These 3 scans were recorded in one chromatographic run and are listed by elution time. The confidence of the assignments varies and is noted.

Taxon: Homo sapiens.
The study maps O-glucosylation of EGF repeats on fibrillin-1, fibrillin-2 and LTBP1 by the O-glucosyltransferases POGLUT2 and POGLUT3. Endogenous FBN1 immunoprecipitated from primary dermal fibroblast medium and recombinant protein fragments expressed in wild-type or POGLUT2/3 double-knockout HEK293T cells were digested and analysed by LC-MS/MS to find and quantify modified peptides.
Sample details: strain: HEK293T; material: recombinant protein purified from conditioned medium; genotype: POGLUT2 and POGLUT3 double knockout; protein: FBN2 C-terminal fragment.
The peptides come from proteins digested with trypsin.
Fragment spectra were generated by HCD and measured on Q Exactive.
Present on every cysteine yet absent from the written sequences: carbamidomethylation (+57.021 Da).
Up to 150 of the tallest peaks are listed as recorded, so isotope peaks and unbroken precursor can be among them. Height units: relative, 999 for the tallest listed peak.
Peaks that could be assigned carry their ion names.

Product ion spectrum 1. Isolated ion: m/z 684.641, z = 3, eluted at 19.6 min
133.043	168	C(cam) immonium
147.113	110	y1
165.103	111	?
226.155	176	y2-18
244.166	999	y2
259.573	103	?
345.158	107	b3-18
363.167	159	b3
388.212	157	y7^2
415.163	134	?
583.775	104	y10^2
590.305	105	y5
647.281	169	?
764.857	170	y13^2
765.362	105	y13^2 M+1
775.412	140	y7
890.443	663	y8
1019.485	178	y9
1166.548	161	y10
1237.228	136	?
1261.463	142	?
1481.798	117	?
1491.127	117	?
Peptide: QSFCFTNFEN(deam)GKCSVPK via the M+1 peak
Assignment confidence: probable, 90%
Backbone bonds with an ion: 9 of 16; Observed mass: 2050.901 Da (M+1 peak); Order not fixed by the main ion series: Q1-F3, F5-N7, G11-K12, C13-V15

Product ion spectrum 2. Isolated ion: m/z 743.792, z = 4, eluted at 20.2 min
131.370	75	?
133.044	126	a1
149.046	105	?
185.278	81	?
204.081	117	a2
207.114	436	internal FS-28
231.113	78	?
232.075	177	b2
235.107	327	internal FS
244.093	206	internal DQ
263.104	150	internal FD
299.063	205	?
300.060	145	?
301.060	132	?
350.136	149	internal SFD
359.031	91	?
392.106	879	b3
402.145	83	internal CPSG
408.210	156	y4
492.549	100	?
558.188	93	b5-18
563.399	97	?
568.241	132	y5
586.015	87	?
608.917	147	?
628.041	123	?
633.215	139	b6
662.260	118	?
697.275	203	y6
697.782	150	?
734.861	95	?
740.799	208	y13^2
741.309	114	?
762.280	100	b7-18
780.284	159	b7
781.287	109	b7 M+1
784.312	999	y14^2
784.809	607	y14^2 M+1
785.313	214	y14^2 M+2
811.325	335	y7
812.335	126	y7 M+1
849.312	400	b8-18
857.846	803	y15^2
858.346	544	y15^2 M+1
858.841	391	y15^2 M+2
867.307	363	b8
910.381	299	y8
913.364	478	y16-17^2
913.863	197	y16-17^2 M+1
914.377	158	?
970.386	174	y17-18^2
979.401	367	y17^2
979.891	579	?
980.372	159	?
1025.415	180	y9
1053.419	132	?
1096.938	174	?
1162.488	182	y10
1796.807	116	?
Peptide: CACPSGFSFDQFSSACHDVNECSSSK via the M+1 peak
Assignment confidence: probable, 85%
Could also be: CACPSGFSFDQ(deam)FSSACHDVNECSSSK [unlikely, 15%]
Backbone bonds with an ion: 16 of 25; Observed mass: 2971.139 Da (M+1 peak); Order not fixed by the main ion series: C1-A2, P4-G6, D10-Q11, S14-C16, S23-K26

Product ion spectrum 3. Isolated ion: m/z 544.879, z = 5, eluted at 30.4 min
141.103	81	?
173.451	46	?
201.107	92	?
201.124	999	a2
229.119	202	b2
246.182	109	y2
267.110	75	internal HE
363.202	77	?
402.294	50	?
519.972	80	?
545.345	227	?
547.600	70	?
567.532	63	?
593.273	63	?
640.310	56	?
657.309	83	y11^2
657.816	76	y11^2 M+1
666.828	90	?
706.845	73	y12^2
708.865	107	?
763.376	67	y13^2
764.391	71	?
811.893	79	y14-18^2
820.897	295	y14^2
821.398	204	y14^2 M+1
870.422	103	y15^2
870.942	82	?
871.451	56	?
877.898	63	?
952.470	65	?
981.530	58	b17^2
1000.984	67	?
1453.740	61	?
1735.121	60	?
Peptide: DLLLHEPYVDLVNLLLTCGEEVK + a potassium ion in place of a proton (+37.956 Da) (site open)
Assignment confidence: possible, 40%
Observed mass: 2719.359 Da